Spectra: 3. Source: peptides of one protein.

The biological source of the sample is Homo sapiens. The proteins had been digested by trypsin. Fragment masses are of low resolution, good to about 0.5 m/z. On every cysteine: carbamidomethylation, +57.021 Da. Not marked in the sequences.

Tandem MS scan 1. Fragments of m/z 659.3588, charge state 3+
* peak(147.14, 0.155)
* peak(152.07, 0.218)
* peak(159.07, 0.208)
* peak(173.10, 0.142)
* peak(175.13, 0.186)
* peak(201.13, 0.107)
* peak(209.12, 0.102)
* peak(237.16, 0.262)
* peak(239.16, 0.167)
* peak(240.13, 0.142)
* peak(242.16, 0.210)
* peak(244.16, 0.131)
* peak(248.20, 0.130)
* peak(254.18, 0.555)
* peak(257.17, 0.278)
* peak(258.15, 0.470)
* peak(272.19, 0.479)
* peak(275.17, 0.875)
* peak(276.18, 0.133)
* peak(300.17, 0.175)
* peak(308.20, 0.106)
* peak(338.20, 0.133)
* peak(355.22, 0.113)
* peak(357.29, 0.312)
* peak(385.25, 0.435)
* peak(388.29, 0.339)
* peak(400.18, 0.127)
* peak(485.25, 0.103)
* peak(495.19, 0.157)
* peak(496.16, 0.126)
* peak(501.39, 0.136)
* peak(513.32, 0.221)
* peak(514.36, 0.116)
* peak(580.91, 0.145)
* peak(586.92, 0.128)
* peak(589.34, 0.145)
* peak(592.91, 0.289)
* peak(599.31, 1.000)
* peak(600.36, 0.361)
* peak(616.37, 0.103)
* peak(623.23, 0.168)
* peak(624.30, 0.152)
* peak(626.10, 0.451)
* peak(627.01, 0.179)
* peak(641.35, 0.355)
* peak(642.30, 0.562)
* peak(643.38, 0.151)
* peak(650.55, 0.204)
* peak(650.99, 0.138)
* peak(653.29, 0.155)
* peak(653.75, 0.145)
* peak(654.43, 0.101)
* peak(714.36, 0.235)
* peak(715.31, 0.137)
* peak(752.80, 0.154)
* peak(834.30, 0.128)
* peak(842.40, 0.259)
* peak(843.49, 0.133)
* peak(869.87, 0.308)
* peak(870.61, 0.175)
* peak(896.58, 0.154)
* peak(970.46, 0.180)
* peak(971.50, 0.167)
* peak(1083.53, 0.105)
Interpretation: VTHTQKVVLQQDPQQAR
Chance of being right: 99%
Runners-up: none found
Identified fragments: 599.31 -> y5+ | 600.36 -> y5+ M+1 | 641.35 -> y11++ | 842.40 -> y7+ | 714.36 -> y6+ | 175.13 -> y1+ | 970.46 -> y8+ | 300.17 -> y5++ | 173.10 -> a2+ | 715.31 -> y6+ M+1 | 338.20 -> b3+ | 843.49 -> y7+ M+1 | 201.13 -> b2+ | 1083.53 -> y9+ | 485.25 -> y4-NH3+

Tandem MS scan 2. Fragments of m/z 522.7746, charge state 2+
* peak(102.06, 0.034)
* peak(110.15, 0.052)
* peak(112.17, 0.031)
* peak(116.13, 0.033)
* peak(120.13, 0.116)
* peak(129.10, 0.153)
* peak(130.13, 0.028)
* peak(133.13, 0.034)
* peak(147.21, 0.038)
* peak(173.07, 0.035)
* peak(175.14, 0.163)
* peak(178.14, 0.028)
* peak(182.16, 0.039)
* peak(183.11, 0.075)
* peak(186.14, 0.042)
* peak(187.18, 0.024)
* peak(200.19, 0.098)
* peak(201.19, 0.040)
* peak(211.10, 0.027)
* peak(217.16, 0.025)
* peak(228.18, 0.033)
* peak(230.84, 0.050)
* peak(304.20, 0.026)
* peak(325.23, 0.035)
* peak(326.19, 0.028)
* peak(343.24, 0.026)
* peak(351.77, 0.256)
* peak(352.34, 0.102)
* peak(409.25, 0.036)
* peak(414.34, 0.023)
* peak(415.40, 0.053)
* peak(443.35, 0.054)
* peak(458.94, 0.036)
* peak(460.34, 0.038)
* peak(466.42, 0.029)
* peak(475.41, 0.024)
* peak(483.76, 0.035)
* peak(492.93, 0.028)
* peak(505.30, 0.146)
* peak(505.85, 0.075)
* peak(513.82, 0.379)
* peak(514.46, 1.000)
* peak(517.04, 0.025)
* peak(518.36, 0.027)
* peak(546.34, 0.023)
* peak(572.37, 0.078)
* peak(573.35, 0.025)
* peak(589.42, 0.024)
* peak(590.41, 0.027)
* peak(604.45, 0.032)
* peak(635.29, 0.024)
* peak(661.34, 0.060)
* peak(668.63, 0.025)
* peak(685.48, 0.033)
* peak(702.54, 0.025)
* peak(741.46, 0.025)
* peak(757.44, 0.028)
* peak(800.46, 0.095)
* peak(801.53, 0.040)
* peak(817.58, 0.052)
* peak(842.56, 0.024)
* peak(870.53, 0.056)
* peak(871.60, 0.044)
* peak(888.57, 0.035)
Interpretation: QVDLERER
Chance of being right: 99%
Runners-up: none found
Identified fragments: 513.82 -> p-H2O++ | 351.77 -> y5++ | 175.14 -> y1+ | 200.19 -> a2+ | 800.46 -> y6-NH3+ | 572.37 -> y4-NH3+ | 870.53 -> b7+ | 443.35 -> y3-NH3+ | 817.58 -> y6+ | 801.53 -> y6-NH3+ M+1 | 460.34 -> y3+ | 325.23 -> b3-H2O+ | 228.18 -> b2+ | 685.48 -> y5-NH3+ | 211.10 -> b2-NH3+ | 343.24 -> b3+ | 304.20 -> y2+ | 702.54 -> y5+ | 741.46 -> b6+ | 573.35 -> y4-NH3+ M+1 | 589.42 -> y4+

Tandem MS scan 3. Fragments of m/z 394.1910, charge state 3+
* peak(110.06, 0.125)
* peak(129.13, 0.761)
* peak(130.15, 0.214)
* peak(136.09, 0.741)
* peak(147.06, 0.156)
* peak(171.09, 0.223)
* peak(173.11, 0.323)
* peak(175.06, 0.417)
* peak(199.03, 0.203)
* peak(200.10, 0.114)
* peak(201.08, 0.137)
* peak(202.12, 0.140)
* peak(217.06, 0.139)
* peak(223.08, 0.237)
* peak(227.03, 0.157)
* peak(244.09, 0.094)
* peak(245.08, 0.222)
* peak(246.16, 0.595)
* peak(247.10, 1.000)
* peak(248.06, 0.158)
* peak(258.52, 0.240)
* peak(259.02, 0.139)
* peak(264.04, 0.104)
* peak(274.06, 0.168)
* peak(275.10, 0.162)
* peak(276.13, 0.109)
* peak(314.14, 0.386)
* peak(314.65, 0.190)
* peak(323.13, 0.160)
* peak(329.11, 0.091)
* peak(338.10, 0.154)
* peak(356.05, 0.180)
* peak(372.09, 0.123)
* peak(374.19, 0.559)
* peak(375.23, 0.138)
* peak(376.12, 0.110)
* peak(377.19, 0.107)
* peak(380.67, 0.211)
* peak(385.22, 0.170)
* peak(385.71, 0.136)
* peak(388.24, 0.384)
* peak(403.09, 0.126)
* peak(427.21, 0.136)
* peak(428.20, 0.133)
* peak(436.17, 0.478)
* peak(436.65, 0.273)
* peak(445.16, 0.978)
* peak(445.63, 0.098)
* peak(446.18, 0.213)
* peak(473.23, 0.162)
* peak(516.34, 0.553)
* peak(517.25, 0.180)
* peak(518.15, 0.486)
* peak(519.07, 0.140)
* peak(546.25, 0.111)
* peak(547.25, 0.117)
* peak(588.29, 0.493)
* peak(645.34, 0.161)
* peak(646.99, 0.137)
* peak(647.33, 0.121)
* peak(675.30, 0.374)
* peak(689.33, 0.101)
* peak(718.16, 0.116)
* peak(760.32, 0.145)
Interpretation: QYEDEAAKAR
Chance of being right: 99%
Runners-up: none found
Identified fragments: 445.16 -> y4+ or y8++ | 136.09 -> immonium Y | 246.16 -> y2+ | 374.19 -> y3+ | 516.34 -> y5+ | 175.06 -> y1+ | 388.24 -> p-H2O+++ | 173.11 -> y5+++ | 380.67 -> y7++ | 517.25 -> y5+ M+1 | 274.06 -> b2-H2O+ | 645.34 -> y6+ | 323.13 -> y6++ | 760.32 -> y7+ | 375.23 -> y3+ M+1 | 427.21 -> y4-H2O+ | 403.09 -> b3-H2O+ | 264.04 -> a2+

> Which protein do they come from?
Periplakin (PPL, O60437).